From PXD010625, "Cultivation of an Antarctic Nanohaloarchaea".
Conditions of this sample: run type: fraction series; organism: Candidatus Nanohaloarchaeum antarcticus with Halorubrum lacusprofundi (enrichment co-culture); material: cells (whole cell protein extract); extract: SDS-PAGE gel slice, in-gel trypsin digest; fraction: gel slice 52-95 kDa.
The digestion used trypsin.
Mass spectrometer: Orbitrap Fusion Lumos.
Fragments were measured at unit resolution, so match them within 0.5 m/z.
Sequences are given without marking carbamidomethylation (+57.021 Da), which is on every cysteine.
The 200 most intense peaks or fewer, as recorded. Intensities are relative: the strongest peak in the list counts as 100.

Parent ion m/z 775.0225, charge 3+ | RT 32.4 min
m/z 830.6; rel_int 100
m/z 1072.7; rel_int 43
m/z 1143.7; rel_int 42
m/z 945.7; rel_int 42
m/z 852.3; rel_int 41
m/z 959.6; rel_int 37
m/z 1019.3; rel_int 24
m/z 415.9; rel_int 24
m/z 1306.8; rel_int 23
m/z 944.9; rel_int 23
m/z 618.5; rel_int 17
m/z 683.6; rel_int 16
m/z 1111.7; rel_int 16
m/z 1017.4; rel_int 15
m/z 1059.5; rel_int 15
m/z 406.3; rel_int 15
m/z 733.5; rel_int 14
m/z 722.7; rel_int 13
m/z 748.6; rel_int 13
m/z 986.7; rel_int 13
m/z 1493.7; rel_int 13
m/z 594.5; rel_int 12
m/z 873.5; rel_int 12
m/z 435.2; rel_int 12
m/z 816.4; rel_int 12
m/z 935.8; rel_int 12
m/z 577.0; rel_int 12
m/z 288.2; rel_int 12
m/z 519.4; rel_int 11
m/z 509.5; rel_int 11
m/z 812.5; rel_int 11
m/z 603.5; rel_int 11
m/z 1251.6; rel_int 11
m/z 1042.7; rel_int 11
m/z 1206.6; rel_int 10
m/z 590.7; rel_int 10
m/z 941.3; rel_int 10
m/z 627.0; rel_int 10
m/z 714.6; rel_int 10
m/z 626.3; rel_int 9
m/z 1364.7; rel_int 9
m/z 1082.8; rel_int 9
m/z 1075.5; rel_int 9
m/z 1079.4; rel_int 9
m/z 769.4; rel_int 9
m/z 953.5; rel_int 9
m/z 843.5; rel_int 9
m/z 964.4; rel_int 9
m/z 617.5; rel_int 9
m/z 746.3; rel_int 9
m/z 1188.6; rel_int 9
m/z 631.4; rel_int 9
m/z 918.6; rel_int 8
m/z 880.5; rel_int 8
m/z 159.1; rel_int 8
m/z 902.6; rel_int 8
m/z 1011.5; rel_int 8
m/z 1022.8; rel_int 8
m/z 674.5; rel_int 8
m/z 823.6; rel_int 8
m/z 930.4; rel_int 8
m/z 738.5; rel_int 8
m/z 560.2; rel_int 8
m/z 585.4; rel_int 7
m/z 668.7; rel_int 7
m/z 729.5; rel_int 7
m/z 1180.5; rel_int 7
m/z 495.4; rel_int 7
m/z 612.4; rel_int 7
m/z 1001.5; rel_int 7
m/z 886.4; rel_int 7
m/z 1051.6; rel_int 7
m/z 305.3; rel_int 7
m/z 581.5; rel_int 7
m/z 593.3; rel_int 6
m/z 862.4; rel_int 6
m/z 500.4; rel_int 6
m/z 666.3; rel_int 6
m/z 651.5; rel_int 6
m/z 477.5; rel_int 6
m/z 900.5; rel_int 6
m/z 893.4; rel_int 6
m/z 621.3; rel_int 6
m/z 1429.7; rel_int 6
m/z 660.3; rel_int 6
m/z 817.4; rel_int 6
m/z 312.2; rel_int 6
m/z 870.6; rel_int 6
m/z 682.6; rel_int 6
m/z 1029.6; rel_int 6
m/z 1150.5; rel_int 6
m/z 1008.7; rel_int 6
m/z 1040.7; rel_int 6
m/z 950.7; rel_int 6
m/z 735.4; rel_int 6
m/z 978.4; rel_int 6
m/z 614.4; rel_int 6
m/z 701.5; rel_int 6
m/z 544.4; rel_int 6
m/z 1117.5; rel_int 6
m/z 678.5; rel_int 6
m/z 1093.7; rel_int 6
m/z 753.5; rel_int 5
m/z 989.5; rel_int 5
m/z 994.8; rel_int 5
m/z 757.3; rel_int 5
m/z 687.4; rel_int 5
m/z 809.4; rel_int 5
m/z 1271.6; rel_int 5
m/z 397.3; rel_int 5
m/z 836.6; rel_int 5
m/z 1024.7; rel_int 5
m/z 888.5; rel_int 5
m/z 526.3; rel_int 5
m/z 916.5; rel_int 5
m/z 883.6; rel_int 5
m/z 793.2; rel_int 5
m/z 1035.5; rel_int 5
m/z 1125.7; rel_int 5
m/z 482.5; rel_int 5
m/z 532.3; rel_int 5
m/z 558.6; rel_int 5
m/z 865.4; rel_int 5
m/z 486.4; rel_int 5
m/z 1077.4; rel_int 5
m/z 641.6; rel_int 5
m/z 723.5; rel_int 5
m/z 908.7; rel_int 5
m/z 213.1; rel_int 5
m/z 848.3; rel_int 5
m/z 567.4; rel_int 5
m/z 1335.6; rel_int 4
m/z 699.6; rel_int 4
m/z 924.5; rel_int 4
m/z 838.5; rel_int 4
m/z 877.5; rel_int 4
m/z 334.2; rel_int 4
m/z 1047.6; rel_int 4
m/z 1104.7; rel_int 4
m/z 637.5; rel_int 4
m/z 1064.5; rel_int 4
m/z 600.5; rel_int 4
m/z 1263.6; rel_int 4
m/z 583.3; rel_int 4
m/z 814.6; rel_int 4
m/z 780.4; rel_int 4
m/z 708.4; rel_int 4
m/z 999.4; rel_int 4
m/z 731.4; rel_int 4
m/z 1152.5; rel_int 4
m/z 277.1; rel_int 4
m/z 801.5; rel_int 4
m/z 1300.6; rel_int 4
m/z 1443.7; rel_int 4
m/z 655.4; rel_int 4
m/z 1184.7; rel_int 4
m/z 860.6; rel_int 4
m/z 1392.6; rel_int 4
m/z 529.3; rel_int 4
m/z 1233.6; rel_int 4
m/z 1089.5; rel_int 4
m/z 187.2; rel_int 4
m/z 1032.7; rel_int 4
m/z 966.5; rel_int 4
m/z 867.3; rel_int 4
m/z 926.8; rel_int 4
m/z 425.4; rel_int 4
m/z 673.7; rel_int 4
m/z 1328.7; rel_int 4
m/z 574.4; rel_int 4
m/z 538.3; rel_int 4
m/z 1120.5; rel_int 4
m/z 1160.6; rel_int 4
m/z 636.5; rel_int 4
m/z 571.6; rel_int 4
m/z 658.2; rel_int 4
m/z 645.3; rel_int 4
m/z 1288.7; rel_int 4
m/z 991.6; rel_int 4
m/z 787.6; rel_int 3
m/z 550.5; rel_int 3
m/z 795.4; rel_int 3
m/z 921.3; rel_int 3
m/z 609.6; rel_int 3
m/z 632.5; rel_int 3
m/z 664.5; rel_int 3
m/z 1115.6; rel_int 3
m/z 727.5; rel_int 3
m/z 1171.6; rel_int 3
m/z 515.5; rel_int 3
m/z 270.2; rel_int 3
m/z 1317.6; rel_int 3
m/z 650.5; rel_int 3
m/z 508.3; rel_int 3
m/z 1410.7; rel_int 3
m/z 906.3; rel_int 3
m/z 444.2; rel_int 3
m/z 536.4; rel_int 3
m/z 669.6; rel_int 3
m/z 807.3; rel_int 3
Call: TGEM(+15.99)WGSDHYALEPDVITSAK
Chance of being right: 99%
Also possible: none
Calculated monoisotopic mass: 2322.0474 Da; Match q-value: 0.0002; Observed mass: 2322.046 Da
Peak identities: b3 288.2 | y3 305.3 | y4 406.3 | y8++ 415.9 | b4 435.2 | b9++ 509.5 | y5 519.4 | b10++ 590.7 | b11-H2O++ 617.5 | y6 618.5 | b5 621.3 | b11++ 626.3 | y13++ or y19+++ 722.7 | y7 733.5 | prec-H2O+++ 769.4 | y8-H2O 812.5 | y8 830.6 | y16++ 852.3 | b8 880.5 | y17++ 944.9 | y9 959.6 | b9-H2O 999.4 | b9 1017.4 | y10 1072.7 | y20++ 1111.7 | y11 1143.7 | b10 1180.5 | b11 1251.6 | y12 1306.8 | b12 1364.7 | y13 1443.7 | b13 1493.7